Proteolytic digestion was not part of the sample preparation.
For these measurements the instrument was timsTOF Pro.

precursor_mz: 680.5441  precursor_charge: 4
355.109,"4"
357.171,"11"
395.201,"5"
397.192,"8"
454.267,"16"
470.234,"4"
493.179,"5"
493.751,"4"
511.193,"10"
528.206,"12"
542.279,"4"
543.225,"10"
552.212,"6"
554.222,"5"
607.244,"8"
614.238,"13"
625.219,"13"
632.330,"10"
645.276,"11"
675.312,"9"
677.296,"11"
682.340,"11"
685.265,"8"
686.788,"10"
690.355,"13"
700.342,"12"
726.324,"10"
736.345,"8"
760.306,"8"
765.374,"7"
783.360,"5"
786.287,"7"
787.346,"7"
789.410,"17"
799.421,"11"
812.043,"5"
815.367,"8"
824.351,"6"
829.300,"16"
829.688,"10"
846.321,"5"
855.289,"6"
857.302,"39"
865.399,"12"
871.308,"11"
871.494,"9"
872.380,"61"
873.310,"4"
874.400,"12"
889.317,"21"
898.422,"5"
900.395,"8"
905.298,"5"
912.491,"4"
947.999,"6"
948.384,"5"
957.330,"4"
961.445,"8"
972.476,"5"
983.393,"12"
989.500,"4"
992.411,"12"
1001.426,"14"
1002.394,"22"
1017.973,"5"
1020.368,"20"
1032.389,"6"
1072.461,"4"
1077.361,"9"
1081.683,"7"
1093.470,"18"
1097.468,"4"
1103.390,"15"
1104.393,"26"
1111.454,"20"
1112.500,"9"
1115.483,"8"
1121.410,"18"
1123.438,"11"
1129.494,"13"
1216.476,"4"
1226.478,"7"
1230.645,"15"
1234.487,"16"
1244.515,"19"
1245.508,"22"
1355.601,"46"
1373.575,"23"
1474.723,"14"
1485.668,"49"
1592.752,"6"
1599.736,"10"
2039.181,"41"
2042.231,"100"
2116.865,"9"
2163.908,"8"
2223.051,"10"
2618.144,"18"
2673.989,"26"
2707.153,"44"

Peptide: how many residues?
The peptide has 24 residues.

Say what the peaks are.
- y_4, 454.267
- b_10-H2O++, 552.212
- y_11-NH3++, 614.238
- y_6-H2O, 682.340
- b_6, 685.265
- y_12++, 686.788
- y_6, 700.342
- y_7, 815.367
- y_22+++, 829.688
- b_8, 857.302
- y_8, 872.380
- y_9, 1001.426
- y_18++, 1017.973
- b_9, 1020.368
- b_10-H2O, 1103.390
- b_10, 1121.410
- y_10, 1129.494
- b_11-H2O, 1216.476
- b_11, 1234.487
- y_11, 1244.515
- y_11 isotope, 1245.508
- y_13, 1485.668
- y_23, 2618.144

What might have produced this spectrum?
{"TMEDHAGDYTLLQDQEGDMDHGLK": "near certain"}

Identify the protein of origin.
Microtubule-associated protein tau (Mapt, P10637), residues 10 to 33.

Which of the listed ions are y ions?
y4, y6, y7, y8, y9, y10, y11, y12, y13, y18, y22 and y23.

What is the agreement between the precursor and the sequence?
That is an error of -2.4 ppm, since the calculated m/z is 680.5457.